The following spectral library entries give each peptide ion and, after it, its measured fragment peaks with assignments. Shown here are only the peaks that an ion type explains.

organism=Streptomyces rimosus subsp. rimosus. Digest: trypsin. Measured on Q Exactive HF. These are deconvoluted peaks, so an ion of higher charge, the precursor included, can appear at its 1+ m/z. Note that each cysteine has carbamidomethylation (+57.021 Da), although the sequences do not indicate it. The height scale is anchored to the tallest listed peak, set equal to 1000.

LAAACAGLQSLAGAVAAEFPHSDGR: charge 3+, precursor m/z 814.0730
175.120	79 = y1
185.129	417 = b2
232.141	243 = y2
242.151	90 = internal LQ
256.166	449 = b3
289.097	72 = internal CAG
299.172	71 = internal GLQ
303.113	94 = internal AAC
327.203	97 = b4
434.201	94 = y4
487.234	69 = b5
571.258	124 = y5
668.312	822 = y6
925.456	131 = b10-H2O
943.473	72 = b10
944.426	312 = y8
1015.460	567 = y9
1038.543	65 = b11-H2O
1086.499	1000 = y10
1127.593	82 = b12
1185.567	430 = y11
1256.613	182 = y12
1313.626	598 = y13
1384.665	560 = y14
1497.751	149 = y15
1584.776	218 = y16
1694.818	99 = y17-H2O
1712.839	91 = y17
1953.988	88 = y20
Confidence in the match: 0.99

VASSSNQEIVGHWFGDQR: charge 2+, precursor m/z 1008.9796
171.114	92 = b2
175.120	123 = y1
286.151	67 = y2-NH3
303.179	1000 = y2
459.184	41 = internal SNQE
475.228	156 = y4
622.297	256 = y5
674.316	41 = b7
786.333	58 = b8-NH3
793.376	41 = y13²⁺
803.351	76 = b8
808.375	452 = y6
871.417	44 = y15-H2O²⁺
916.439	65 = b9
945.436	264 = y7
1000.474	173 = parent-NH3²⁺
1002.458	898 = y8
1101.526	696 = y9
1209.599	110 = b12
1214.609	396 = y10
1343.651	289 = y11
1395.670	43 = b13
1471.704	175 = y12
1585.749	80 = y13
1672.772	54 = y14
1714.799	70 = b16
1759.821	97 = y15
1846.858	208 = y16
1917.894	63 = y17
Confidence in the match: 0.99

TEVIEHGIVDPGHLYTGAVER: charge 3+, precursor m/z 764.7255
175.120	133 = y1
231.098	252 = b2
292.142	146 = internal PGH
330.167	190 = b3
531.292	110 = y5
632.338	240 = y6
755.384	103 = y14-NH3²⁺
766.376	112 = b7
795.402	750 = y7
908.486	553 = y8
1045.544	287 = y9
1093.557	540 = b10
1102.570	131 = y10
1181.612	100 = y11-H2O
1199.621	1000 = y11
1247.632	194 = b12
1583.821	104 = y15
1720.885	116 = y16
Confidence in the match: 0.99

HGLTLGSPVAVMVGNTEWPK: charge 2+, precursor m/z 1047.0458
159.092	361 = imm W
195.089	600 = b2
244.166	1000 = y2
290.163	290 = b3-H2O
308.173	341 = b3
391.210	376 = b4-H2O
409.221	277 = b4
430.247	417 = y3
504.297	236 = b5-H2O
522.307	339 = b5
648.351	316 = b7-H2O
666.359	523 = b7
831.401	366 = y7
862.478	231 = b9
930.467	231 = y8
933.517	302 = b10
1032.588	675 = b11
1061.515	446 = y9
1163.632	274 = b12
1231.617	281 = y11
1262.691	341 = b13
1427.739	903 = y13
1571.792	671 = y15
1663.854	260 = b17
1684.878	215 = y16
1785.918	317 = y17
1849.934	456 = b18
Confidence in the match: 0.99

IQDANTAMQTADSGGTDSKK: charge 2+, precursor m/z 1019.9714
242.149	405 = b2
357.175	502 = b3
362.240	416 = y3
779.383	1000 = y8
894.417	531 = y9
965.455	446 = y10
1011.470	633 = parent-NH3²⁺
1066.509	943 = y11
1177.528	260 = y12-NH3
1194.556	303 = y12
1325.592	454 = y13
1396.637	733 = y14
1497.665	249 = y15
1611.746	263 = y16
Confidence in the match: 0.99